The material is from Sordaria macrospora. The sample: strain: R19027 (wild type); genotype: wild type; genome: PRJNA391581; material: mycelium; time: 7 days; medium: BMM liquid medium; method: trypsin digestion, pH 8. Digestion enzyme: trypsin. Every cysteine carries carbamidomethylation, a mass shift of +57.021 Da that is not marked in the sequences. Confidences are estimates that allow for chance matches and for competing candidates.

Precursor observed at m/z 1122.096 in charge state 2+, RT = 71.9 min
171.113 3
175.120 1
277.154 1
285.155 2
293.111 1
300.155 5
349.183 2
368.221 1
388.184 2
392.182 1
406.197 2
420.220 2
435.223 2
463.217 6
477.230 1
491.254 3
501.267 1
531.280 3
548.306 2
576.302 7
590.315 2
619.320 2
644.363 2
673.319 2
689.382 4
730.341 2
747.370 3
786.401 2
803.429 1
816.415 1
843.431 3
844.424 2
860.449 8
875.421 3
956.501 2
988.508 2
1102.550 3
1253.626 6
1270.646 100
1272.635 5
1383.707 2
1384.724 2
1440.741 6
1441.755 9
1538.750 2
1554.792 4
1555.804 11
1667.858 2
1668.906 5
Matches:
1. AVEYLLNGIPANLQQQAASSR 99%
Molecular formula: C97H159N29O32
Monoisotopic mass: 2242.1706 Da
Intensity explained: 84%
Organism: Sordaria macrospora
Precursor neutral mass: 2242.177 Da
Stretches of unproven order: A1-V2, P10-A11
Labelled peaks:
171.113 3 b2
175.120 1 y1
277.154 1 internal YL
285.155 2 internal LNG
293.111 1 internal EY
300.155 5 b3
349.183 2 y3
368.221 1 none
388.184 2 internal EYL-H2O
392.182 1 internal VEY
406.197 2 internal EYL
420.220 2 y4
435.223 2 a4
463.217 6 b4
477.230 1 none
491.254 3 y5
501.267 1 none
531.280 3 none
548.306 2 a5
576.302 7 b5
590.315 2 none
619.320 2 y6
644.363 2 none
673.319 2 none
689.382 4 b6
730.341 2 y7-NH3
747.370 3 y7
786.401 2 b7-NH3
803.429 1 b7
816.415 1 none
843.431 3 b8-NH3
844.424 2 none
860.449 8 b8
875.421 3 y8
956.501 2 b9-NH3
988.508 2 y9
1102.550 3 y10
1253.626 6 y12-NH3
1270.646 100 y12
1272.635 5 none
1383.707 2 y13
1384.724 2 none
1440.741 6 y14
1441.755 9 y14 13C
1538.750 2 none
1554.792 4 y15
1555.804 11 none
1667.858 2 y16
1668.906 5 none